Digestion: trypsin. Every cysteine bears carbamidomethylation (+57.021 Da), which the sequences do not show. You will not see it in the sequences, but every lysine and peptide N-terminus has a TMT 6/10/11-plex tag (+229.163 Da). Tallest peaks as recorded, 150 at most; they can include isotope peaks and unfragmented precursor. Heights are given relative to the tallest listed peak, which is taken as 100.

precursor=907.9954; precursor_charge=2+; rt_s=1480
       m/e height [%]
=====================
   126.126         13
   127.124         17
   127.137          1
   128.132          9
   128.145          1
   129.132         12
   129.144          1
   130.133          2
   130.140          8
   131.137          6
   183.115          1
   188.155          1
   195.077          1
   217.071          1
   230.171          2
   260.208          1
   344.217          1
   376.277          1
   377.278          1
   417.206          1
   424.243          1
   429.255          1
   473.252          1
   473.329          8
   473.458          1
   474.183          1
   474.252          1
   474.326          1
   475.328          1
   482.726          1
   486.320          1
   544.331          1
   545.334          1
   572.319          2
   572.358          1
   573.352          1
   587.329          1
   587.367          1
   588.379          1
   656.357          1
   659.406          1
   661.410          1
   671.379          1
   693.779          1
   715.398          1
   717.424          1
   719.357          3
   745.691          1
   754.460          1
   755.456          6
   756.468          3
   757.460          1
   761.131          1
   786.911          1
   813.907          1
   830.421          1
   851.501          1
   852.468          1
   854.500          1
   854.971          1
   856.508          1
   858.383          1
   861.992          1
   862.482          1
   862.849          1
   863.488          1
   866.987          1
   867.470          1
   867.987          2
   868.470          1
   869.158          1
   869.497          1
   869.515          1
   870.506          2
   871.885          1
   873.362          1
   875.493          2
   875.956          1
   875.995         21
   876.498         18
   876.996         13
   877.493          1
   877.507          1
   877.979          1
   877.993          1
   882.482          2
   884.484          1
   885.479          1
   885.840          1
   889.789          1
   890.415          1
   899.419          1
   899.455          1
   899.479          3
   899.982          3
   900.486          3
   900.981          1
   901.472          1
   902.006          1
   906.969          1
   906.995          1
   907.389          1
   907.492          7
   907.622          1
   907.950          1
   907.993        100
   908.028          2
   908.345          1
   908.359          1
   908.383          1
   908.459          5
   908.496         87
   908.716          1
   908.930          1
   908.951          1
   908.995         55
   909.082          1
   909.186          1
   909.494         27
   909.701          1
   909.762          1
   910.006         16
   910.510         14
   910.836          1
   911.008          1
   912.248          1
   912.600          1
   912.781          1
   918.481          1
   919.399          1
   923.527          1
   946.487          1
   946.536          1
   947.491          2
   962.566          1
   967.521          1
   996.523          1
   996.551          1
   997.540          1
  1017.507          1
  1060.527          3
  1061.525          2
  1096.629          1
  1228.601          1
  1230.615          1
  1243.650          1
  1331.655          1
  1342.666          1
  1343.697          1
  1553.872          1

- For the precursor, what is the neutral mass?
  First m/z − 1.00728, then × 2: 1813.976 Da.

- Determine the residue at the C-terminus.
  Lysine, K.

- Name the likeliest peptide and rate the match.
  NEVM(+15.99)NLNPANPK
ID confidence: near certain, 99%

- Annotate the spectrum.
  reporter ion (126.13); reporter ion (127.12); reporter ion (127.14); reporter ion (128.13); reporter ion (129.13); reporter ion (129.14); reporter ion (130.13); reporter ion (130.14); reporter ion (131.14); tag ion (230.17); b1 (344.22); y1 (376.28); b2 (473.25); y2 (473.33); a3 (544.33); a3 13C (545.33); b3 (572.32); y3 (587.37); b4 (719.36); y5 (755.46); y6-NH3 (852.47); y6 (869.50); parent-CH4SO^2 (876.00); parent-CH4SO^2 13C (876.50); parent-CH4SO^2 13C2 (877.00); parent-CH4SO^2 13C3 (877.49); b6-CH4SO (882.48); parent-NH3^2 (899.48); parent-NH3^2 13C (899.98); parent-NH3^2 13C2 (900.49); parent-NH3^2 13C3 (900.98); parent^2 (907.99); b6 (946.49); b7-CH4SO (996.52); b7 (1060.53); b7 13C (1061.53); y8 (1096.63); b9 (1228.60); y9 (1243.65); b10 (1342.67)

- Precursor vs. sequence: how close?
  Against the calculated m/z of 907.9954, the error is 0.0 ppm.